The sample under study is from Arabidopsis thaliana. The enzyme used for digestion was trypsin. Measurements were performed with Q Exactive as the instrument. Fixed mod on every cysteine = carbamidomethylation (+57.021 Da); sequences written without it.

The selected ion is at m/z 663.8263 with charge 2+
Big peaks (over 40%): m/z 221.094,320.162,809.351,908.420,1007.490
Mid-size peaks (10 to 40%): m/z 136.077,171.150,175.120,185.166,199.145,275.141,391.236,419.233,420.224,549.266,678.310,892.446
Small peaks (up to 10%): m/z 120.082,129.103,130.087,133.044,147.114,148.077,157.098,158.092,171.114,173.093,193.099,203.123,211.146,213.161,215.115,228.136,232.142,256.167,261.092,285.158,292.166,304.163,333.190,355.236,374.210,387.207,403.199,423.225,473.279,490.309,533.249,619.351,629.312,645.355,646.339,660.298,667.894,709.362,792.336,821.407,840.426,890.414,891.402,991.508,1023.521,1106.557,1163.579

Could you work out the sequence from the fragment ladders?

The precursor is at m/z 663.8263, its charge is 2+, and its neutral mass is 1325.638 Da.

y series, read from the C-terminus, beginning at water plus a proton (19.018):
y1 175.120: +156.102 = R
y2 232.142: +57.022 = G
y3 333.190: +101.048 = T
y4 420.224: +87.034 = S
y5 549.266: +129.042 = E
y6 678.310: +129.044 = E
y7 809.351: +131.041 = M
y8 908.420: +99.069 = V
y9 1007.490: +99.070 = V
y10 1106.557: +99.067 = V
y11 1163.579: +57.022 = G
Difference between MH+ and the last y ion: 163.07 = Y

Here is the b series, read from the N-terminus and starting from a proton (1.007):
b2 221.094: +220.087 = a gap that may be G + Y (this step gives no order)
b3 320.162: +99.068 = V
b4 419.233: +99.071 = V

So the match is YGVVVMEESTGR, and its mass works out to 1325.629 Da.

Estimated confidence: 99%
Labelled peaks: internal GV-CO = 129.103; Imm-Y = 136.077; internal GV = 157.098; y1-NH3 = 158.092; internal VV-CO = 171.150; y1 = 175.120; a2 = 193.099; internal VV = 199.145; y2-NH3 = 215.115; b2 = 221.094; y2 = 232.142; internal GVV = 256.167; internal ME = 261.092; a3 = 292.166; b3 = 320.162; y3 = 333.190; internal GVVV = 355.236; a4 = 391.236; y4-NH3 = 403.199; b4 = 419.233; y4 = 420.224; y5 = 549.266; y6-H2O = 660.298; y6 = 678.310; y7 = 809.351; y8-H2O = 890.414; y8-NH3 = 891.402; y8 = 908.420; y9 = 1007.490; y10 = 1106.557; y11 = 1163.579